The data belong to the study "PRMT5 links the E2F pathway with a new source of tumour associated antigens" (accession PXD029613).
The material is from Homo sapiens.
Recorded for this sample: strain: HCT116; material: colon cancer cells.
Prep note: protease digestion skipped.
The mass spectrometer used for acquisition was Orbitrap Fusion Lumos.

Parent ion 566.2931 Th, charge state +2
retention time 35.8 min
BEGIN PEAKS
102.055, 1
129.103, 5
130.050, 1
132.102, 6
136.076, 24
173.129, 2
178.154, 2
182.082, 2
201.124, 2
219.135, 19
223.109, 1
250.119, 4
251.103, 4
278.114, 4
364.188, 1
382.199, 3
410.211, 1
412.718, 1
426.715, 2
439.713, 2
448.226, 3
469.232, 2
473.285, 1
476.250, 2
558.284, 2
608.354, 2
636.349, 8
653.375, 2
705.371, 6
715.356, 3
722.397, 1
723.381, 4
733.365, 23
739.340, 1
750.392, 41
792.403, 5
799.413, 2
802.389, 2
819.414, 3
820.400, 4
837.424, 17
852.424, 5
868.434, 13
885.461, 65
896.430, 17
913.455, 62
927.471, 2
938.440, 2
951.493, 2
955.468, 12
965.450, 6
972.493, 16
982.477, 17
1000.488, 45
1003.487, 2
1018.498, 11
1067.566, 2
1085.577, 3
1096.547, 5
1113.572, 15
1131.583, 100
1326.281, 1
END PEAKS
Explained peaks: 132.102 is y1, 136.076 is immonium Y, 201.124 is y2-H2O, 219.135 is y2, 223.109 is int. YS-CO, 250.119 is int. YN-CO, 251.103 is int. YS, 278.114 is int. YN, 364.188 is y3-H2O, 382.199 is y3, 448.226 is b7-H2O 2+, 473.285 is b4, 608.354 is a5, 636.349 is b5, 722.397 is a6, 733.365 is b6-NH3, 750.392 is b6, 885.461 is a7, 896.430 is b7-NH3, 913.455 is b7, 972.493 is a8, 982.477 is b8-H2O, 1000.488 is b8, 1003.487 is y8, 1131.583 is prec
Possible sequences:
  KRSTYNYSL - high, 99%
Modified residues: none
Elemental formula: C50H78N14O16
Calculated mass: 1130.5720 Da
Intensity explained: 76%
Source protein: General transcription factor 3C polypeptide 5 (GTF3C5, Q9Y5Q8)
Position in protein: 341-349
Taxon: Homo sapiens
Residues whose order the peaks leave open: R2-T4